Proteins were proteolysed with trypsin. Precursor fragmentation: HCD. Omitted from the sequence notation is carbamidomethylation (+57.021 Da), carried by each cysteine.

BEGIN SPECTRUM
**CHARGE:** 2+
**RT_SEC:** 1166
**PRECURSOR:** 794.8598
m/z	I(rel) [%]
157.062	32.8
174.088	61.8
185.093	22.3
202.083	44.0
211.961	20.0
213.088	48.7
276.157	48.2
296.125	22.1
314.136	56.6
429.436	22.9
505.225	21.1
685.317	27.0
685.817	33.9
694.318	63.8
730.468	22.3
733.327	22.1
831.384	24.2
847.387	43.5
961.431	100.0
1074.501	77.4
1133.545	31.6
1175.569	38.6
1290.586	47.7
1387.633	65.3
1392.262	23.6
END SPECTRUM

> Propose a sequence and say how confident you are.
NSPDTLNNDLNDEK
Confidence: firm
Runners-up: none found

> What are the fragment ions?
[(961.431, "y8"), (1074.501, "y9"), (1387.633, "y12"), (694.318, "y12²⁺"), (174.088, "a2"), (314.136, "int PDT"), (213.088, "int PD"), (276.157, "y2"), (1290.586, "y11"), (202.083, "b2"), (847.387, "y7"), (1175.569, "y10"), (685.817, "y12-NH3²⁺"), (685.317, "y12-H2O²⁺"), (185.093, "int SP"), (296.125, "int PDT-H2O"), (733.327, "y6"), (505.225, "y4")]

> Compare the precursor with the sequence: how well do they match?
With a calculated m/z of 794.8579, the error comes to +2.4 ppm.

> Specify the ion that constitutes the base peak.
m/z 961.431 is identified as y8, representing the last 8 residues (NNDLNDEK), charge 1+.